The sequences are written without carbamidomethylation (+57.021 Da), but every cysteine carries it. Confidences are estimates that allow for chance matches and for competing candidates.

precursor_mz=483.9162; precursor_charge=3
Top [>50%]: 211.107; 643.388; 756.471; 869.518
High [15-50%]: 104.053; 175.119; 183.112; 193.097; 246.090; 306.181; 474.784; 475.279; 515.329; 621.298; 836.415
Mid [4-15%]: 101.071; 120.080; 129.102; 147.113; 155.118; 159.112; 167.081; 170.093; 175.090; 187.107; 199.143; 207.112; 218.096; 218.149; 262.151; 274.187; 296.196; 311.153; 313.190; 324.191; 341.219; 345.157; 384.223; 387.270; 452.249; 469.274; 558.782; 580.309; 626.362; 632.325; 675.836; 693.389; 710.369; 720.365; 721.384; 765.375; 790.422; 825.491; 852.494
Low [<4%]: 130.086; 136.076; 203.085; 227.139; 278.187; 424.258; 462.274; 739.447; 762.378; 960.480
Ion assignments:
- y1 +K, 147.113
- y2 +A, 218.149
- y8, 960.480
- y10 2+ +GV, 558.782
- y11 2+ +F, 632.325
- y12 2+ +S, 675.836
- b2 +VS, 187.107
- y1-H2O, 129.102
- y1-NH3, 130.086
- a2, 159.112
- a3, 306.181
- Imm-Q, 101.071
- Imm-F, 120.080
Leading candidate: VSFGVDQIRDN[Deamidated]AK - possible; alternatively VSFGVDQ[Deamidated]IRDNAK - unlikely
Too few site-determining ions to place the modification firmly.
Precursor neutral mass: 1448.727 Da

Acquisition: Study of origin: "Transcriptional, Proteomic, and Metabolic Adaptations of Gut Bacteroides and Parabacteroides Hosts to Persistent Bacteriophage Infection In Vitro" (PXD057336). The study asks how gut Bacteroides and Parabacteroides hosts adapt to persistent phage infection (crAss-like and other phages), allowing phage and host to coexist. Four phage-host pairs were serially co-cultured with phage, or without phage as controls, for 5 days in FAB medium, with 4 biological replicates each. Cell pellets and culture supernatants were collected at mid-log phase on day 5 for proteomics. The enzyme used for digestion was trypsin. Instrument: Orbitrap Exploris 480; fragmentation: HCD.